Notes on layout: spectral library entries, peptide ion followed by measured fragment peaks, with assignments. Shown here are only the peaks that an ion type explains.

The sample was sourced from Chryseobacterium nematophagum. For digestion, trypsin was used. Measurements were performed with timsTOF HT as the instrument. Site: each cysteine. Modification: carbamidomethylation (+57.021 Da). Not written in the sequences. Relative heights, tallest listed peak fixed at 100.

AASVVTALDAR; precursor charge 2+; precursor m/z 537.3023
• 246.153 : 3.4 <y2>
• 311.173 : 4.5 <b4-H2O>
• 361.183 : 5.7 <y3>
• 474.264 : 9.1 <y4>
• 545.306 : 25.1 <y5>
• 628.340 : 10.9 <y6-H2O>
• 646.355 : 71.7 <y6>
• 727.406 : 9.2 <y7-H2O>
• 728.391 : 3.8 <y7-NH3>
• 745.420 : 100.0 <y7>
• 844.491 : 15.4 <y8>
• 913.508 : 6.9 <y9-H2O>
• 914.500 : 3.2 <y9-NH3>
• 931.522 : 16.9 <y9>
• 984.541 : 3.1 <y10-H2O>
Conf.: 99%

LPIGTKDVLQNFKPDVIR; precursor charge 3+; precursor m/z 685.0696
• 387.274 : 3.0 <y3>
• 581.835 : 1.0 <b11-NH3++>
• 582.330 : 2.3 <y5-NH3>
• 599.352 : 25.5 <y5>
• 615.021 : 2.4 <y16+++>
• 615.355 : 4.8 <y10++>
• 727.448 : 6.8 <y6>
• 786.453 : 1.3 <y13++>
• 824.486 : 2.8 <b8>
• 836.971 : 2.6 <y14++>
• 874.512 : 2.9 <y7>
• 970.546 : 2.5 <y17++>
• 988.558 : 6.0 <y8>
• 1065.632 : 2.1 <b10>
• 1098.595 : 2.1 <y9-H2O>
• 1099.599 : 2.2 <y9-NH3>
• 1116.616 : 2.0 <y9>
• 1162.656 : 2.3 <b11-NH3>
• 1436.823 : 1.4 <b13-H2O>
• 1443.794 : 3.8 <y12>
• 1666.926 : 1.8 <b15>
• 1711.945 : 2.7 <y15-H2O>
• 1729.963 : 20.9 <y15>
• 1825.026 : 1.4 <y16-H2O>
• 1843.048 : 13.7 <y16>
• 1922.076 : 6.9 <y17-H2O>
• 1940.104 : 62.6 <y17>
• 2053.187 : 100.0 <parent>
Conf.: 99%